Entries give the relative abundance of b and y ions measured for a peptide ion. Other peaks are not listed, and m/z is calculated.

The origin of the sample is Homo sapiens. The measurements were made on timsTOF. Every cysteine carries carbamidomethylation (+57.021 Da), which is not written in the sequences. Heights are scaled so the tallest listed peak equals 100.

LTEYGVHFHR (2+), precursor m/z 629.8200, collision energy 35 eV
- 312.178[100] [y2]
- 344.182[8] [b3]
- 459.246[73] [y3]
- 564.266[73] [b5]
- 596.305[75] [y4]
- 663.335[80] [b6]
- 752.395[66] [y6]
- 800.394[63] [b7]
- 915.458[25] [y7]
- 947.462[39] [b8]
- 1044.501[71] [y8]
- 1084.521[75] [b9]

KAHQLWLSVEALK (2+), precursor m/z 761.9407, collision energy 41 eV
- 260.197[45] [y2]
- 331.234[56] [y3]
- 337.198[32] [b3]
- 460.277[23] [y4]
- 465.257[38] [b4]
- 559.345[32] [y5]
- 578.341[54] [b5]
- 646.377[100] [y6]
- 759.461[45] [y7]
- 764.420[13] [b6]
- 877.504[15] [b7]
- 945.540[61] [y8]
- 964.536[44] [b8]
- 1058.625[47] [y9]
- 1063.605[26] [b9]
- 1186.683[6] [y10]
- 1263.684[13] [b11]

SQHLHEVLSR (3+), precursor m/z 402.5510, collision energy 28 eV
- 375.235[81] [y3]
- 474.303[100] [y4]
- 603.346[60] [y5]
- 740.405[68] [y6]
- 853.489[41] [y7]

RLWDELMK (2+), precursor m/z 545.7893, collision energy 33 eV
- 278.153[58] [y2]
- 391.237[62] [y3]
- 456.272[8] [b3]
- 520.280[8] [y4]
- 571.299[92] [b4]
- 635.307[42] [y5]
- 700.341[100] [b5]
- 813.425[94] [b6]
- 821.386[42] [y6]
- 944.466[54] [b7]

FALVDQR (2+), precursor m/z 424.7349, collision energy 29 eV
- 303.178[47] [y2]
- 418.204[100] [y3]
- 517.273[61] [y4]
- 630.357[55] [y5]
- 701.394[85] [y6]

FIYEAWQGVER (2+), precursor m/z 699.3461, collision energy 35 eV
- 261.160[56] [b2]
- 304.162[26] [y2]
- 403.230[18] [y3]
- 424.223[29] [b3]
- 460.251[87] [y4]
- 553.266[31] [b4]
- 588.310[100] [y5]
- 624.303[16] [b5]
- 774.389[35] [y6]
- 810.382[9] [b6]
- 845.426[91] [y7]
- 938.441[18] [b7]
- 974.469[73] [y8]
- 1137.532[90] [y9]
- 1250.616[23] [y10]

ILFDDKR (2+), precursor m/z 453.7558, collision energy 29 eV
- 303.214[18] [y2]
- 418.241[30] [y3]
- 533.268[44] [y4]
- 604.298[25] [b5]
- 680.336[100] [y5]
- 793.420[58] [y6]